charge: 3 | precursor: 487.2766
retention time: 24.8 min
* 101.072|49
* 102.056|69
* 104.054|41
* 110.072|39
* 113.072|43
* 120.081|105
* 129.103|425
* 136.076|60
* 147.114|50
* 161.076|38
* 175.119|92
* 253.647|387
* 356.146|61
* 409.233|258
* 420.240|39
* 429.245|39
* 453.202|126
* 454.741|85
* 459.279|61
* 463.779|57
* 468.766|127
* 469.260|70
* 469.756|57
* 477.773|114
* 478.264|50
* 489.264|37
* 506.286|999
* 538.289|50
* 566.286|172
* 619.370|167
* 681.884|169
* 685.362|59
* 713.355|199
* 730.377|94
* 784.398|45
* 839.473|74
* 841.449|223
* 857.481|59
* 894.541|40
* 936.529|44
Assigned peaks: 102.056 = E immonium, 110.072 = H immonium, 120.081 = F immonium, 175.119 = y1+, 253.647 = y4++, 356.146 = internal-PEE, 409.233 = y3+, 453.202 = b4+, 468.766 = b8-H2O++, 469.260 = b8-NH3++, 477.773 = b8++, 489.264 = y4-NH3+, 506.286 = y4+, 538.289 = a5+, 566.286 = b5+, 619.370 = y5+, 681.884 = y11++, 685.362 = a6+, 713.355 = b6+, 841.449 = b7+, 894.541 = y7+, 936.529 = b8-H2O+
Suggested sequence: PPEEIFKLPPHR (99%)
Mods: none
Error: +6.6 ppm
Bonds covered: 8 of 11
Order not fixed by the main ion series: P2-E4, P10-H11

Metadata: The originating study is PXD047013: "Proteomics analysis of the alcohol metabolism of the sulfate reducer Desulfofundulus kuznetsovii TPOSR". The sample was obtained from Desulfofundulus sp. TPOSR. Sample conditions: strain: TPOSR (DSM 110707); genome: GCF_011393055.1; material: cells; time: mid-exponential phase. Peptides were generated by digestion with trypsin. The peptide ions were fragmented by HCD; the mass spectrometer was Orbitrap Exploris 480.